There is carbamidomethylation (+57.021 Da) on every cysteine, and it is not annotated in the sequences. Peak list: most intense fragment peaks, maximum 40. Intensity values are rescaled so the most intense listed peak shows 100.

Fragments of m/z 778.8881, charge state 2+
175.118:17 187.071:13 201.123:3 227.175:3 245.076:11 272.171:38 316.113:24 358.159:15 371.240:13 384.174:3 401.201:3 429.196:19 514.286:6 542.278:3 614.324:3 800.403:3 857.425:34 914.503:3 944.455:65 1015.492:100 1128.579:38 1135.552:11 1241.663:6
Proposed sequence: AN(+0.98)ELLASGWQDVPR (0.98)
Molecular formula: C68H105N19O23
Calculated mass: 1555.7631 Da
Share of listed intensity explained: 95%
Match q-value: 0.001
Observed mass: 1555.762 Da
Residues whose order the peaks leave open: A1-N2, Q10-D11
Matched peaks: 175.118 -> y1 | 187.071 -> b2 | 227.175 -> int(LL) | 245.076 -> int(N(+0.98)E) | 272.171 -> y2 | 316.113 -> b3 | 358.159 -> int(N(+0.98)EL) | 371.240 -> y3 | 401.201 -> a4 | 429.196 -> b4 | 514.286 -> a5 | 542.278 -> b5 | 614.324 -> y5 | 800.403 -> y6 | 857.425 -> y7 | 944.455 -> y8 | 1015.492 -> y9 | 1128.579 -> y10 | 1241.663 -> y11

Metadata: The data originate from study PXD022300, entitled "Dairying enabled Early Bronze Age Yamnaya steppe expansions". Sample conditions: organism: Homo sapiens; material: dental calculus (ancient). Digested with trypsin. The experiment used Q Exactive HF as its mass spectrometer.